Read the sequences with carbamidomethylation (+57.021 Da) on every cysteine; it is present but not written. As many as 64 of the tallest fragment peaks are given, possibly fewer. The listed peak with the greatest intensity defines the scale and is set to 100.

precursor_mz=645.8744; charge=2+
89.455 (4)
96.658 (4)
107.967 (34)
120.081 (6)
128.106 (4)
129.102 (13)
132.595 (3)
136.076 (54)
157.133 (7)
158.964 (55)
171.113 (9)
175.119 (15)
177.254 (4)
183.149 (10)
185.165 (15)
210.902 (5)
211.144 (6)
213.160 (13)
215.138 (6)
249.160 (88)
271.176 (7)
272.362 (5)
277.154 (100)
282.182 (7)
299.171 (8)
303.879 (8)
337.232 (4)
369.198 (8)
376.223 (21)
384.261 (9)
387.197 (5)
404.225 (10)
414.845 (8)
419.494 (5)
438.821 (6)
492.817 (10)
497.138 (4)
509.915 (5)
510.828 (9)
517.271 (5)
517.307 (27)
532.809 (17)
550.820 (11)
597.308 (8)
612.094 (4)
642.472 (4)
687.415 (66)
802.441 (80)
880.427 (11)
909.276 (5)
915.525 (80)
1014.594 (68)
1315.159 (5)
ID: YLVLDGIITQR (99%)
Mods: none
Calculated mass: 1289.7343 Da
Error: -0.1 ppm
Source protein: DNA primase DnaG (dnaG, A0A2K5AR87)
Position in protein: 372-382
Species: Candidatus Nitrosocaldus
Measured neutral mass: 1289.734 Da
Assignments:
Y immonium 136.08
internal GI 171.11
y1 175.12
internal LV-CO 185.17
internal LV 213.16
internal IT 215.14
a2 249.16
b2 277.15
b3 376.22
y3-NH3 387.20
y3 404.23
y4 517.31
y6 687.42
y7 802.44
y8 915.53
y9 1014.59

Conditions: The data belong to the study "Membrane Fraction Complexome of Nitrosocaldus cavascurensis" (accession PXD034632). Sample source (organism): Candidatus Nitrosocaldus cavascurensis. Sample details: material: cell membrane fraction; medium: freshwater medium with 1 mM ammonium chloride and 1 mM pyruvate; setting: bioreactor batch culture at 68 °C, pH 7.0; extract: n-dodecyl-beta-D-maltoside solubilized membrane proteins, blue-native PAGE gel bands. Proteins were digested with trypsin. The instrument in this experiment was Q Exactive HF. Processing: isotope clusters collapsed and converted to charge 1; other peaks left as measured.